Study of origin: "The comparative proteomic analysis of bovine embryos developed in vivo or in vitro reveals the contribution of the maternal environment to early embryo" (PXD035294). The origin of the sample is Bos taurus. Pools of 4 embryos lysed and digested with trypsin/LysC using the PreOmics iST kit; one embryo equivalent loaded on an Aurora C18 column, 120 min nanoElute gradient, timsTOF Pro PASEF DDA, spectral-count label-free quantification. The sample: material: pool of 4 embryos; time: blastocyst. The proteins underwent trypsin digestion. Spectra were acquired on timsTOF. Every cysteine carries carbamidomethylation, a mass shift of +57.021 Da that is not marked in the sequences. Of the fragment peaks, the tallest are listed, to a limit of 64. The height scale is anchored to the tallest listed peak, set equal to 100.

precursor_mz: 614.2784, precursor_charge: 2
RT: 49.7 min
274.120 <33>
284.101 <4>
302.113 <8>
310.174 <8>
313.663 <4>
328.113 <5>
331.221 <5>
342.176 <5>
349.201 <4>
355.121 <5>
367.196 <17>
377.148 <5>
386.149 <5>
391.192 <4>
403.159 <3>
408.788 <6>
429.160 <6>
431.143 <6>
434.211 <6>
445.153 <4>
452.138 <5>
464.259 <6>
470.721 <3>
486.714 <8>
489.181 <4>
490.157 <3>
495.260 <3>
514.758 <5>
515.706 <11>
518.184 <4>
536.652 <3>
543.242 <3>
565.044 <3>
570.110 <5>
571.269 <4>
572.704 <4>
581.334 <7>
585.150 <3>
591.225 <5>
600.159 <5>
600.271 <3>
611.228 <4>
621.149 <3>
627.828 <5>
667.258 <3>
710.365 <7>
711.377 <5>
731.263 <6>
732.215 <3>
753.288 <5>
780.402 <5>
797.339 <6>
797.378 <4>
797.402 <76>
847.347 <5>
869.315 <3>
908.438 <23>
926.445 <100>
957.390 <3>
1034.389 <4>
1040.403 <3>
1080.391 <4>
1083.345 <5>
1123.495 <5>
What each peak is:
310.17 → y2 +YK
367.20 → y3 +G
581.33 → y5 +TI
710.37 → y6 +E
797.40 → y7 +S
926.45 → y8 +E
302.11 → b2 +DW
518.18 → b4 +ES
908.44 → y8-H2O
284.10 → b2-H2O
274.12 → a2
403.16 → a3
Top candidate: DWESETIGYK - high
Bond coverage: 6 of 9
Organism: Bos taurus
Measured neutral mass: 1226.542 Da
Order taken from the database: D1-W2, T6-I7, Y9-K10